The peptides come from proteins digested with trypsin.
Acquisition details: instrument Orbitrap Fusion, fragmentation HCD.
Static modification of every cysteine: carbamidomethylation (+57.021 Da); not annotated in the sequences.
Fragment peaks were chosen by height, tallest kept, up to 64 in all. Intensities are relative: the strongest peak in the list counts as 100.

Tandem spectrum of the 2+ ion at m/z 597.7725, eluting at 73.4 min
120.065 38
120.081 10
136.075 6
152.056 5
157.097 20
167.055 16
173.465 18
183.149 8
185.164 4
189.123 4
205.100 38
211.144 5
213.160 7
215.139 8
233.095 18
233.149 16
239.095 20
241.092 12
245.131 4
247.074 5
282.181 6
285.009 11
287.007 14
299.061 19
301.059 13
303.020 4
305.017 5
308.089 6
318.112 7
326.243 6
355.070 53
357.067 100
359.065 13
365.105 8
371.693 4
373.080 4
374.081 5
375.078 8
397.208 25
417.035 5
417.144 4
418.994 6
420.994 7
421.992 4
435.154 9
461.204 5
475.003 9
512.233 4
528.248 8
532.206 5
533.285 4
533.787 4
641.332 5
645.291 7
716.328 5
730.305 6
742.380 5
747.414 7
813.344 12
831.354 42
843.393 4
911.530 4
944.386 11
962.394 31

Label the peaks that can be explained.
120.07: y1 | 233.15: y2 | 233.10: b2 | 435.15: b4 | 532.21: b5 | 645.29: b6 | 716.33: b7 | 831.35: b8 | 962.39: b9 | 215.14: y2-H2O | 461.20: y4-H2O | 742.38: y7-H2O | 417.14: b4-H2O | 813.34: b8-H2O | 944.39: b9-H2O | 205.10: a2 | 282.18: PIA internal | 318.11: ADM internal | 397.21: DPIA internal | 528.25: PIADM internal | 641.33: PIADML internal

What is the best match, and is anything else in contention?
TMSDPIADMLT, probability 0.99

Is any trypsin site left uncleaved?
No.

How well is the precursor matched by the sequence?
The calculated value is m/z 597.7727, and the resulting error is -0.3 ppm.